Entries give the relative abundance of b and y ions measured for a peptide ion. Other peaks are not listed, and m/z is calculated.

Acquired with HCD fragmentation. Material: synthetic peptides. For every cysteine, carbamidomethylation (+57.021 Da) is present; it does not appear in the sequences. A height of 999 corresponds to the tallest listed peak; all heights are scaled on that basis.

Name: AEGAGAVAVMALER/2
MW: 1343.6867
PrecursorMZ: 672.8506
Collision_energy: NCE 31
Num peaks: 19
175.119 130 y1
201.087 200 b2
258.108 400 b3
304.162 40 y2
329.146 110 b4
386.167 70 b5
417.246 80 y3
457.204 130 b6
488.283 120 y4
556.273 80 b7
619.323 290 y5
627.310 50 b8
718.392 330 y6
789.429 999 y7
888.497 689 y8
959.534 190 y9
1016.556 569 y10
1087.593 80 y11
1144.614 260 y12

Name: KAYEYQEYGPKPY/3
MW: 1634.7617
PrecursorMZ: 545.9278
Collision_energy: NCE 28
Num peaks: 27
182.081 110 y1
200.139 40 b2
252.644 130 y4(2+)
279.134 599 y2
281.155 160 y5(2+)
328.158 30 b5(2+)
362.687 200 y6(2+)
363.203 140 b3
392.187 120 b6(2+)
407.229 110 y3
456.709 110 b7(2+)
492.245 480 b4
504.282 400 y4
561.303 999 y5
566.751 20 b9(2+)
637.290 110 y10(2+)
655.309 559 b5
679.325 30 b11(2+)
724.366 759 y6
727.851 20 b12(2+)
754.341 20 y12(2+)
783.367 420 b6
853.409 370 y7
912.410 659 b7
981.468 20 y8
1075.473 30 b8
1132.495 40 b9

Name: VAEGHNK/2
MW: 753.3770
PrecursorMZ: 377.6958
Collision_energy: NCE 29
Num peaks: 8
147.113 130 y1
171.113 410 b2
261.156 290 y2
328.162 180 y6(2+)
398.215 150 y3
455.236 440 y4
584.279 599 y5
655.316 999 y6

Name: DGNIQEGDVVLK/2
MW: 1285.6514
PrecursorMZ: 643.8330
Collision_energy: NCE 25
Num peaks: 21
147.113 130 y1
173.056 70 b2
260.197 190 y2
287.099 999 b3
359.265 110 y3
400.183 320 b4
444.245 40 y8(2+)
458.334 70 y4
500.787 90 y9(2+)
528.241 70 b5
557.809 40 y10(2+)
573.361 30 y5
630.382 440 y6
657.284 70 b6
759.425 669 y7
829.332 10 b8
887.483 959 y8
928.401 30 b9
1000.567 220 y9
1027.469 40 b10
1140.553 20 b11